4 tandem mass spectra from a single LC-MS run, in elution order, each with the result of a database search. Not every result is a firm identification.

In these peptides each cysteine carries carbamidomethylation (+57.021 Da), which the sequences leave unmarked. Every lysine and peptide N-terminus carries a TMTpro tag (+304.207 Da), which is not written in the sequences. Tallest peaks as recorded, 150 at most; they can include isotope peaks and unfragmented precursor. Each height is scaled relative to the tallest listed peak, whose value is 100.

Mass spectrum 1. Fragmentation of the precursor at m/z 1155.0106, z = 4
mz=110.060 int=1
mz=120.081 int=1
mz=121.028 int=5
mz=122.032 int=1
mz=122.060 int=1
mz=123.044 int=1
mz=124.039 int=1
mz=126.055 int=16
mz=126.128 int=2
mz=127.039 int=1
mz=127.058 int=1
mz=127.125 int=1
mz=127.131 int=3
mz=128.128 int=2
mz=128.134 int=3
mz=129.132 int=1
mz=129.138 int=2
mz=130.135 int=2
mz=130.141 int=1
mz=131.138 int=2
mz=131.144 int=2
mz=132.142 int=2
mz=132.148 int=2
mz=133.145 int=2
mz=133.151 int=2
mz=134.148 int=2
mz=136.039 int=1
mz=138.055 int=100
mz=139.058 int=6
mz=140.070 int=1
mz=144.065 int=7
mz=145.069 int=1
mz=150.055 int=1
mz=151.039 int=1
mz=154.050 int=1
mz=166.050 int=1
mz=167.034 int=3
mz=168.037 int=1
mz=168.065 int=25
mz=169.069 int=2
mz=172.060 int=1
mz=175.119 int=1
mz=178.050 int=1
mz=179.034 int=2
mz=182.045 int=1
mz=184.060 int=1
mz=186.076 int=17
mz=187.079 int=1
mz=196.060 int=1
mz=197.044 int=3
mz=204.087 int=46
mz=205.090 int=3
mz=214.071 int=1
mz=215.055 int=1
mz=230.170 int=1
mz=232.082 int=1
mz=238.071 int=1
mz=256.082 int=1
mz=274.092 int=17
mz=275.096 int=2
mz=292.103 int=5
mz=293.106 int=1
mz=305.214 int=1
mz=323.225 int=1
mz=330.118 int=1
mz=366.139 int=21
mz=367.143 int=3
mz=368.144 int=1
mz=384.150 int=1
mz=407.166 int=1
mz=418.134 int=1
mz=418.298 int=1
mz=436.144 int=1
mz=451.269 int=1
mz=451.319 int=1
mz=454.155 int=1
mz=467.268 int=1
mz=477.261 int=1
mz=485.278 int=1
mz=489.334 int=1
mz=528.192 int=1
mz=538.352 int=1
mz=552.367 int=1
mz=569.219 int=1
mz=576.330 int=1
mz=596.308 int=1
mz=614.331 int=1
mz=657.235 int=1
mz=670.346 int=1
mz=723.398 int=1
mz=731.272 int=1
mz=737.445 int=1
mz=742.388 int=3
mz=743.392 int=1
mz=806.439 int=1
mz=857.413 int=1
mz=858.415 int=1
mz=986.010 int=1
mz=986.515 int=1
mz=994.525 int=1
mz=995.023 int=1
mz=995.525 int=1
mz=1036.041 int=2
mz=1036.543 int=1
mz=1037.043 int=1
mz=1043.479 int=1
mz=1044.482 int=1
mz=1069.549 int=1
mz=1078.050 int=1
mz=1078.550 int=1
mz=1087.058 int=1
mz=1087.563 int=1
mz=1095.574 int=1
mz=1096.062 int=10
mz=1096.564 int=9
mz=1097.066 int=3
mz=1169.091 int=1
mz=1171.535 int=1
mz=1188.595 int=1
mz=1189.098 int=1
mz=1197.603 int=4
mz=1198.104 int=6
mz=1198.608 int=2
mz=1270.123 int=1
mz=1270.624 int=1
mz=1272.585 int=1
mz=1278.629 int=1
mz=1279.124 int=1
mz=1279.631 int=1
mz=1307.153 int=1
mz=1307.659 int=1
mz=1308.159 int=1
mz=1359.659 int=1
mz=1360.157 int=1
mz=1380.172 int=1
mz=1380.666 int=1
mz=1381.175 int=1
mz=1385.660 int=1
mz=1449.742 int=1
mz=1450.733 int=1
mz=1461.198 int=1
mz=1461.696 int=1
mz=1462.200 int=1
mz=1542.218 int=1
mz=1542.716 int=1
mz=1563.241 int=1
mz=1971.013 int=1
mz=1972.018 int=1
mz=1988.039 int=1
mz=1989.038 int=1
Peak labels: no ion series assigned
Possible peptides: unidentified

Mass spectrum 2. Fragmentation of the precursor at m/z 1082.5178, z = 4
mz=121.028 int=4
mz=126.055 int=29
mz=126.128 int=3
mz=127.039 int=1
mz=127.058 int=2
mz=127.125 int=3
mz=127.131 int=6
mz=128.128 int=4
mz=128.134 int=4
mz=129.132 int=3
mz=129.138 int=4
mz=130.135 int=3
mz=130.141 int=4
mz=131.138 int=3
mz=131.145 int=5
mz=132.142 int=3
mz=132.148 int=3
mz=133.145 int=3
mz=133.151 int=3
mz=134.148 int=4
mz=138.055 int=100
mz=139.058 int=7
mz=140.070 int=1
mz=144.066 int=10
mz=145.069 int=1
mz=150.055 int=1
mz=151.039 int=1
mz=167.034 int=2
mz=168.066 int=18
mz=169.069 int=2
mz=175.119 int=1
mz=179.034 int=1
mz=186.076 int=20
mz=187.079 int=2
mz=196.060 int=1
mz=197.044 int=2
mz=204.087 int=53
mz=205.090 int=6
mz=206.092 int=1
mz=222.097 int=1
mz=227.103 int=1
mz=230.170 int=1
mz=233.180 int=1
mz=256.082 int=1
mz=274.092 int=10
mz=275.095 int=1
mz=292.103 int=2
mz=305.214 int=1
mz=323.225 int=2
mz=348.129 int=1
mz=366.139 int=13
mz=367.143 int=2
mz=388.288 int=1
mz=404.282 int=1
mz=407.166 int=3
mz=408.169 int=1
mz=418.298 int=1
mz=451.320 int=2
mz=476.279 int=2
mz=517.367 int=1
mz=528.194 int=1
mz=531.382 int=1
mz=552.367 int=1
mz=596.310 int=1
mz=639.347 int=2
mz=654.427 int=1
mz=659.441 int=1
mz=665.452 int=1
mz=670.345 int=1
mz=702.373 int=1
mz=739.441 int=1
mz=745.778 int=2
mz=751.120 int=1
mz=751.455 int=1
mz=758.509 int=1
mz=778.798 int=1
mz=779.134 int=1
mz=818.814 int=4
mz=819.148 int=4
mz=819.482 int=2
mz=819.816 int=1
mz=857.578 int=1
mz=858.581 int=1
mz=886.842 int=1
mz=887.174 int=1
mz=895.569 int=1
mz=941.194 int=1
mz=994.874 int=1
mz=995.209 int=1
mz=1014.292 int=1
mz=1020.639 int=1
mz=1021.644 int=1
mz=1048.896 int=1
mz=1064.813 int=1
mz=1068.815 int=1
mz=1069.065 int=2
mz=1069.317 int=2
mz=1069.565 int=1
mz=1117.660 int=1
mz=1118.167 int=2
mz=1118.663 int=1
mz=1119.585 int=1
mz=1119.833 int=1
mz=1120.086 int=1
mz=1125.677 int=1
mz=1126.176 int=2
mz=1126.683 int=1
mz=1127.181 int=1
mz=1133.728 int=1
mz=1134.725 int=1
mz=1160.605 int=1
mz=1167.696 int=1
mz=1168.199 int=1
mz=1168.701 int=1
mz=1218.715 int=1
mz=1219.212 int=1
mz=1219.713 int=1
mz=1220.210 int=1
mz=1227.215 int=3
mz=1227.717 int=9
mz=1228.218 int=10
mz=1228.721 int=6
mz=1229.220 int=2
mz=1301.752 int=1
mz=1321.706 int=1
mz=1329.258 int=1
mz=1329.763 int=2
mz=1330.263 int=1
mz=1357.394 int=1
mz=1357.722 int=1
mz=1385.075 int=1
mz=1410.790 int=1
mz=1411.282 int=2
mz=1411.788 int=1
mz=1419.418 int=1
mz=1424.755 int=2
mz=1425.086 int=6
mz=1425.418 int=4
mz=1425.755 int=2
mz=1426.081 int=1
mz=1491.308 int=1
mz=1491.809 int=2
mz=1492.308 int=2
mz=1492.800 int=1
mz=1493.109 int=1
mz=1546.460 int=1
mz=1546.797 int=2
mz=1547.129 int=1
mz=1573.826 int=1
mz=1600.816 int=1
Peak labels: no ion series assigned
Possible peptides: unassigned

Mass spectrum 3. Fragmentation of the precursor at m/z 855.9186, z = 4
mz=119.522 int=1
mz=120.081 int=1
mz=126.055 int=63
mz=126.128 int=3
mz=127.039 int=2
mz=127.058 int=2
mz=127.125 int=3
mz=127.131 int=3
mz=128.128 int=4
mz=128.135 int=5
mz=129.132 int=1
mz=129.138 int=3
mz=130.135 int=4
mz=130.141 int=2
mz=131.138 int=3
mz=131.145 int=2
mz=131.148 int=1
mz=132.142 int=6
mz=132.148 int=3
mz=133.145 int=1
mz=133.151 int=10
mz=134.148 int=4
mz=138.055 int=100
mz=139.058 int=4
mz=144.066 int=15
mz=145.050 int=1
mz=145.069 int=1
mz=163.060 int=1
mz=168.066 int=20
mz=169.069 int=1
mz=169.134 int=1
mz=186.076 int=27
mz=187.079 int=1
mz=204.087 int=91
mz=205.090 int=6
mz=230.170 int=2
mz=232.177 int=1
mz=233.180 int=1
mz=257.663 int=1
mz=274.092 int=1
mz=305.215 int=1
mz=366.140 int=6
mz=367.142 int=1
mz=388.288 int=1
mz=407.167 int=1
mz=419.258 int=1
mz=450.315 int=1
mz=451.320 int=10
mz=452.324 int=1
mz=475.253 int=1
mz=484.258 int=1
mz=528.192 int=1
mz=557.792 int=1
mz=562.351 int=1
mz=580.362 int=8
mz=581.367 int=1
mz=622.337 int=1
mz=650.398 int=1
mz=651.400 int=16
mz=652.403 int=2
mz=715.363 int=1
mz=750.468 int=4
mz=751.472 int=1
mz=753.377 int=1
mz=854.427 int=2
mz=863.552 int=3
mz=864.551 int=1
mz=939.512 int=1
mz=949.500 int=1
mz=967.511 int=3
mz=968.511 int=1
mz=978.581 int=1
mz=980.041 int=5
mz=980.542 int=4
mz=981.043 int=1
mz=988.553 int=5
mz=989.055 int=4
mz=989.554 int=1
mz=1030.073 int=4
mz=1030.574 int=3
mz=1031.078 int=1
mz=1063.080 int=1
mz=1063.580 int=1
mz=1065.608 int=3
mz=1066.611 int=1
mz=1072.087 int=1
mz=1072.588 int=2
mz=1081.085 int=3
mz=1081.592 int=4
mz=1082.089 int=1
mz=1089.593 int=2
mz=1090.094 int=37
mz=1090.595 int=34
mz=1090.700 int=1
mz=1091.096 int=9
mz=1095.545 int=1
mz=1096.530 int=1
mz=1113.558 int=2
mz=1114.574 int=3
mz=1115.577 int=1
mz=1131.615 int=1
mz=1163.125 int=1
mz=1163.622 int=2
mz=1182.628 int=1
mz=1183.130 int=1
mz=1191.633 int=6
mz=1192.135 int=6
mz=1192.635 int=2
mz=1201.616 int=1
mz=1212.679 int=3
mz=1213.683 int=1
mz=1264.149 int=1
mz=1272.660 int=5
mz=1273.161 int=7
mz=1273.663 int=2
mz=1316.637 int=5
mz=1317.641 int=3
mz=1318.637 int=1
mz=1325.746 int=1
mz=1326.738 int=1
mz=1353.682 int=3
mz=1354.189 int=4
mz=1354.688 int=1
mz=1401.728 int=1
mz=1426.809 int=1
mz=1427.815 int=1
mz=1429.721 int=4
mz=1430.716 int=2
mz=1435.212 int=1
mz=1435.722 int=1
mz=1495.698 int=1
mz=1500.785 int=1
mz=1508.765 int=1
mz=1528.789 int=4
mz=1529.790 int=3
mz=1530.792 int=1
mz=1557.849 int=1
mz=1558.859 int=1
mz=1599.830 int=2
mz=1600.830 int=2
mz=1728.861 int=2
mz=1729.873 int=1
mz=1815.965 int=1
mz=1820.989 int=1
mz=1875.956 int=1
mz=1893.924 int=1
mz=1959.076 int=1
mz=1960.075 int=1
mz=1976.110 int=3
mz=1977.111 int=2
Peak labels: [(451.32, "y1"), (580.36, "y2"), (651.40, "y3"), (750.47, "y4"), (863.55, "y5"), (978.58, "y6"), (1065.61, "y7"), (1212.68, "y8"), (1426.81, "y10"), (1113.56, "b7"), (562.35, "y2-H2O"), (1096.53, "b7-NH3"), (138.06, "ox HexNAc fragment"), (144.07, "ox HexNAc fragment"), (168.07, "ox HexNAc-2H2O"), (186.08, "ox HexNAc-H2O"), (204.09, "ox HexNAc"), (366.14, "ox HexHexNAc"), (528.19, "ox Hex2HexNAc"), (988.55, "Y0²⁺"), (1090.09, "Y1²⁺"), (1163.13, "Y1+Fuc²⁺"), (1191.63, "Y2²⁺"), (1272.66, "Y3²⁺"), (1353.68, "Y4²⁺"), (1976.11, "Y0"), (120.08, "imm F"), (305.22, "intact tag"), (126.13, "reporter ion"), (127.13, "reporter ion"), (127.13, "reporter ion"), (128.13, "reporter ion"), (128.14, "reporter ion"), (129.13, "reporter ion"), (129.14, "reporter ion"), (130.14, "reporter ion"), (130.14, "reporter ion"), (131.14, "reporter ion"), (131.15, "reporter ion"), (131.15, "reporter ion"), (132.14, "reporter ion"), (132.15, "reporter ion"), (133.15, "reporter ion"), (133.15, "reporter ion"), (134.15, "reporter ion"), (139.06, "ox HexNAc fragment M+1"), (145.07, "ox HexNAc fragment M+1"), (169.07, "ox HexNAc-2H2O M+1"), (187.08, "ox HexNAc-H2O M+1"), (205.09, "ox HexNAc M+1"), (367.14, "ox HexHexNAc M+1"), (452.32, "y1 M+1"), (581.37, "y2 M+1"), (652.40, "y3 M+1"), (751.47, "y4 M+1"), (864.55, "y5 M+1"), (989.06, "Y0²⁺ M+1"), (989.55, "Y0²⁺ M+2"), (1066.61, "y7 M+1"), (1090.60, "Y1²⁺ M+1"), (1091.10, "Y1²⁺ M+2"), (1163.62, "Y1+Fuc²⁺ M+1"), (1192.14, "Y2²⁺ M+1"), (1192.64, "Y2²⁺ M+2"), (1213.68, "y8 M+1"), (1273.16, "Y3²⁺ M+1"), (1273.66, "Y3²⁺ M+2"), (1354.19, "Y4²⁺ M+1"), (1354.69, "Y4²⁺ M+2"), (1427.82, "y10 M+1"), (1977.11, "Y0 M+1")]
Possible peptides: {"N[+1444.5339]MTLFSDLVAEK": 0.90}
Cleavages seen: 9 of 11
Residues whose order the peaks leave open: N1-M2, T3-L4

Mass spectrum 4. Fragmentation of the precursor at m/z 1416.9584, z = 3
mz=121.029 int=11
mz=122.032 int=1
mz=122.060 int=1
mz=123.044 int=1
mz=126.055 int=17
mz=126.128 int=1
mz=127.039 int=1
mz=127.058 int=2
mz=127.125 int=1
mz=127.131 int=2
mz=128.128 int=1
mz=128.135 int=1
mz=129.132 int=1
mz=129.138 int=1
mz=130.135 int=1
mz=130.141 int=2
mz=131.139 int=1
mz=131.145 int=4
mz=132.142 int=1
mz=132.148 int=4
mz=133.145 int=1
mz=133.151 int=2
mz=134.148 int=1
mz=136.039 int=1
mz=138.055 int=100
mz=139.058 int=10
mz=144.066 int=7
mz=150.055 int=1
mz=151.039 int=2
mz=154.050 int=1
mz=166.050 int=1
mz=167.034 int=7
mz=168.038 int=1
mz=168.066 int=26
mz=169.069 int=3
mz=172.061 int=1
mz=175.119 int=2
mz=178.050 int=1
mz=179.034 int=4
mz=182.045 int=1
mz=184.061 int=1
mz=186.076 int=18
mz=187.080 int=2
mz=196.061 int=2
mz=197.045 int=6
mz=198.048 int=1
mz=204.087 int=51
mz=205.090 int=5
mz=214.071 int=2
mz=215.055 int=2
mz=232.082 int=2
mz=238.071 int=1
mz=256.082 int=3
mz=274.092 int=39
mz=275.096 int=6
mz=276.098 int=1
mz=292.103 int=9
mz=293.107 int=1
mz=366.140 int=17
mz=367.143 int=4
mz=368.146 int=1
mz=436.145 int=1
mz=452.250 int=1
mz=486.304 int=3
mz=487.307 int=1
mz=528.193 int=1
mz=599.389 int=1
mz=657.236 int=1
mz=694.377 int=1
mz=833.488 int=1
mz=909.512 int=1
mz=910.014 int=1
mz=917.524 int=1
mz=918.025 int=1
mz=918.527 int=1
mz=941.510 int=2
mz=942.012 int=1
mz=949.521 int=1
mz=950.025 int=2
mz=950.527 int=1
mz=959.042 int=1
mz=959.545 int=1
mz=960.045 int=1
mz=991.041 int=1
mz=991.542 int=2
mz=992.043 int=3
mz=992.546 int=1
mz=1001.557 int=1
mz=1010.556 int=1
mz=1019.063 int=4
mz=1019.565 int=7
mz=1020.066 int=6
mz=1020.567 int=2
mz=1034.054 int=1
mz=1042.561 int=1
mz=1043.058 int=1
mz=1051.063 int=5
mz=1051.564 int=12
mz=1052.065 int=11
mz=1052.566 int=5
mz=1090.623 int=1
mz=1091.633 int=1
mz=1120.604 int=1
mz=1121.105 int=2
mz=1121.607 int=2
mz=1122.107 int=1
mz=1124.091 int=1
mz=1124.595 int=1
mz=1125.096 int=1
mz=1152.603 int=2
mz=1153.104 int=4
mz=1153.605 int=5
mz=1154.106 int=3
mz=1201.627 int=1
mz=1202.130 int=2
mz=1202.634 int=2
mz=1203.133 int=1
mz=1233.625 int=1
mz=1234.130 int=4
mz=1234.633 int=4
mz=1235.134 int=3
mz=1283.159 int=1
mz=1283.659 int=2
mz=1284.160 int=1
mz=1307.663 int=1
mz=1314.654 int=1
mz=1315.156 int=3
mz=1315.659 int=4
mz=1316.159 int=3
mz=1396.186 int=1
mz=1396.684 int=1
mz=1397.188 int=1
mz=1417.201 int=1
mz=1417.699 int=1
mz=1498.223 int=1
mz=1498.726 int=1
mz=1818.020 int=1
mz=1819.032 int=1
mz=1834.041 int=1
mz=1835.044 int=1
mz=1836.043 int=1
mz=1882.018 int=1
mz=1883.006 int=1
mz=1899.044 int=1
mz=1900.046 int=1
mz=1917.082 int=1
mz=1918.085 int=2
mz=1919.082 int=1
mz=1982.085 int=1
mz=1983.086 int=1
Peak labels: no ion series assigned
Possible peptides: not identified

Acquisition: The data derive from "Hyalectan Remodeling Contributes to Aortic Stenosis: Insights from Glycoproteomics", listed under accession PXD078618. The sample derives from Homo sapiens. Glycoproteomic profiling of human aortic valve leaflets to study extracellular matrix and proteoglycan (hyalectan) remodeling in calcific aortic valve disease. Control valves from transplant donors were compared with noncalcified and calcified regions of diseased valves, multiplexed by TMTpro labelling with a pooled reference channel. Sample details: material: aortic valve leaflet; extract: guanidine HCl extract, glycopeptide enriched (HILIC-Z); multiplexed groups: control valve, noncalcified and calcified regions of diseased valve, pooled reference. For digestion, trypsin was used. MS2 spectra: HCD, acquired on Orbitrap Ascend.